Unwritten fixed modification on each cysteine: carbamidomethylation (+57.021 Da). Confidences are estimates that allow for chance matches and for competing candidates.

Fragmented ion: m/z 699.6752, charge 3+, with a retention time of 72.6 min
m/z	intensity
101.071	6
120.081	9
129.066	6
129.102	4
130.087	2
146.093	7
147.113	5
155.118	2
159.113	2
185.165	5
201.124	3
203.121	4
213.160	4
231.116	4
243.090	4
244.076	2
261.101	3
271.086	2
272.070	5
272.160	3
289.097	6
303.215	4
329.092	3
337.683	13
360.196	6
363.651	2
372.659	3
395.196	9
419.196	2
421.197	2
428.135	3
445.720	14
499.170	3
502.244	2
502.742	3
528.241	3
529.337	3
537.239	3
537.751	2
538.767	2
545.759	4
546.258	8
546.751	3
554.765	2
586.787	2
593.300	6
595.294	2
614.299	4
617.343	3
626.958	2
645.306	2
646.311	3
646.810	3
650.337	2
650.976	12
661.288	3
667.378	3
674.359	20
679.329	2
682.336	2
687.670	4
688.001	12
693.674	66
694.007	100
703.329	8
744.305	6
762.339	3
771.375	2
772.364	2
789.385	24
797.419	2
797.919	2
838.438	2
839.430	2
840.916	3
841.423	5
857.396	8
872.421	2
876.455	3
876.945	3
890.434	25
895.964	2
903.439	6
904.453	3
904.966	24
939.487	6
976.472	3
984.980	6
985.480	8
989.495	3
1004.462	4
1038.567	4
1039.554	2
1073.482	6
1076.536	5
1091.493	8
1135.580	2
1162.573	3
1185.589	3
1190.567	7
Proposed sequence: QCGGTTRIFSVTN[Deamidated]GGQERK
Confidence in the match: secure
Formula: C85H141N29O31S | Error: -1.5 ppm | Protein match: Amine oxidase [flavin-containing] A (MAOA, P21397) | Organism: Homo sapiens
Matched peaks:
m/z 101.071: a1
m/z 120.081: F immonium
m/z 129.102: y1-H2O
m/z 130.087: y1-NH3
m/z 147.113: y1
m/z 201.124: int(VT)
m/z 261.101: a2
m/z 271.086: b2-H2O
m/z 272.070: b2-NH3
m/z 289.097: b2
m/z 303.215: y2
m/z 329.092: b3-NH3
m/z 337.683: y6 2+
m/z 372.659: b7-NH3 2+
m/z 395.196: y7 2+
m/z 445.720: y8 2+
m/z 502.244: b9-H2O 2+
m/z 538.767: y10 2+
m/z 545.759: b10-H2O 2+
m/z 554.765: b10 2+
m/z 595.294: b11-H2O 2+
m/z 617.343: y5
m/z 646.311: b12-NH3 2+
m/z 646.810: b12-NH3 2+ M+1
m/z 674.359: y6
m/z 693.674: precursor-H2O 3+
m/z 694.007: precursor-NH3 3+
m/z 703.329: b13-H2O 2+
m/z 744.305: b7-NH3
m/z 771.375: y7-H2O
m/z 772.364: y7-NH3
m/z 789.385: y7
m/z 797.419: y14 2+
m/z 797.919: y14 2+ M+1
m/z 839.430: y15-NH3 2+
m/z 857.396: b8-NH3
m/z 872.421: y8-H2O
m/z 876.455: y16 2+
m/z 890.434: y8
m/z 895.964: y17-H2O 2+
m/z 904.966: y17 2+
m/z 976.472: y18-NH3 2+
m/z 984.980: y18 2+
m/z 985.480: y18 2+ M+1
m/z 989.495: y9
m/z 1004.462: b9-NH3
m/z 1076.536: y10
m/z 1091.493: b10-NH3
m/z 1190.567: b11-NH3

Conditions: Sampled organism(s): Homo sapiens. The sample: method: Q Exactive, LC-MS/MS. The enzyme used for digestion was trypsin. Fragmented by HCD.